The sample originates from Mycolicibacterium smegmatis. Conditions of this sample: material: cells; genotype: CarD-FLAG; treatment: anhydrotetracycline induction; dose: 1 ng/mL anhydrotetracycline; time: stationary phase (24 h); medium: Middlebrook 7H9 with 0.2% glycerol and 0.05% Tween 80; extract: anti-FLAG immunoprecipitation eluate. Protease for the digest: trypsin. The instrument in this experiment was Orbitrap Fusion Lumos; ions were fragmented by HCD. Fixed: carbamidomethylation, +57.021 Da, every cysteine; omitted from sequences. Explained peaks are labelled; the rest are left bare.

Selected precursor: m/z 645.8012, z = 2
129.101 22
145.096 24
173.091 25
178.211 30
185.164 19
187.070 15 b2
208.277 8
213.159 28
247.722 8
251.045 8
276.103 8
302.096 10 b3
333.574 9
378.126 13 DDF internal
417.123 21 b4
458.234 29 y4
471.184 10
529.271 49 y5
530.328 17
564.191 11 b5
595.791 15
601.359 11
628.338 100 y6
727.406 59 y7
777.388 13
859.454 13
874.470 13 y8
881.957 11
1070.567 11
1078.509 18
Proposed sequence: ADDDFVVAPGER [0.99]
Mods: none
Molecular formula: C55H83N15O21
Theoretical neutral mass: 1289.5888 Da
Mass error: -0.7 ppm
Cleavages seen: 7 of 11
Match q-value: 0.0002
Source protein: Pyrimidine permease RutG (MSMEG_0810, A0QQM7)
Protein positions: 13-24
Residues whose order the peaks leave open: A1-D2, P9-R12